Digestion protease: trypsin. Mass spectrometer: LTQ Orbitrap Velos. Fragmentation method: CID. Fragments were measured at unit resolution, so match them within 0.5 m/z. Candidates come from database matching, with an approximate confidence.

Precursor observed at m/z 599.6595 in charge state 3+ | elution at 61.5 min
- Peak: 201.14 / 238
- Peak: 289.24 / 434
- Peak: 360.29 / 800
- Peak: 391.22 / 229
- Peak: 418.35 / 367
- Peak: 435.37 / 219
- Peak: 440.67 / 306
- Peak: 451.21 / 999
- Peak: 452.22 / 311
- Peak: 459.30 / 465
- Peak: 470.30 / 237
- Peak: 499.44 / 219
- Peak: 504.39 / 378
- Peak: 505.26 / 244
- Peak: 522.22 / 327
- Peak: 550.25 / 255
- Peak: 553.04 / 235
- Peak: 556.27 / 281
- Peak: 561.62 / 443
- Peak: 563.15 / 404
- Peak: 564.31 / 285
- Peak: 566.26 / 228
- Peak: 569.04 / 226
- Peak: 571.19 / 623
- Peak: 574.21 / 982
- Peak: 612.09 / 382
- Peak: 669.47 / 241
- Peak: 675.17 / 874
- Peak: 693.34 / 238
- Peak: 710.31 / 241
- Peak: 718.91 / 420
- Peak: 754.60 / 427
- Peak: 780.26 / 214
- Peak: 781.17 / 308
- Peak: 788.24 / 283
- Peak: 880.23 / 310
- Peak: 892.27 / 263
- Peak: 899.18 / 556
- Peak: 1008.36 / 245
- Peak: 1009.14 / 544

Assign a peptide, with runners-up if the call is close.
[iTRAQ8plex]-LESFVELTDVANR [high]

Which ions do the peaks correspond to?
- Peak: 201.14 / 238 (?)
- Peak: 289.24 / 434 (y2)
- Peak: 360.29 / 800 (y3)
- Peak: 391.22 / 229 (b4(2+))
- Peak: 418.35 / 367 (b1)
- Peak: 435.37 / 219 (?)
- Peak: 440.67 / 306 (?)
- Peak: 451.21 / 999 (?)
- Peak: 452.22 / 311 (?)
- Peak: 459.30 / 465 (y8(2+) or y4)
- Peak: 470.30 / 237 (?)
- Peak: 499.44 / 219 (?)
- Peak: 504.39 / 378 (?)
- Peak: 505.26 / 244 (?)
- Peak: 522.22 / 327 (?)
- Peak: 550.25 / 255 (?)
- Peak: 553.04 / 235 (b7-18(2+))
- Peak: 556.27 / 281 (y5-18)
- Peak: 561.62 / 443 (b7(2+))
- Peak: 563.15 / 404 (?)
- Peak: 564.31 / 285 (?)
- Peak: 566.26 / 228 (?)
- Peak: 569.04 / 226 (?)
- Peak: 571.19 / 623 (?)
- Peak: 574.21 / 982 (y5)
- Peak: 612.09 / 382 (b8(2+))
- Peak: 669.47 / 241 (?)
- Peak: 675.17 / 874 (y6)
- Peak: 693.34 / 238 (?)
- Peak: 710.31 / 241 (b10-18(2+))
- Peak: 718.91 / 420 (?)
- Peak: 754.60 / 427 (b11(2+))
- Peak: 780.26 / 214 (?)
- Peak: 781.17 / 308 (b4)
- Peak: 788.24 / 283 (y7)
- Peak: 880.23 / 310 (b5)
- Peak: 892.27 / 263 (?)
- Peak: 899.18 / 556 (?)
- Peak: 1008.36 / 245 (?)
- Peak: 1009.14 / 544 (?)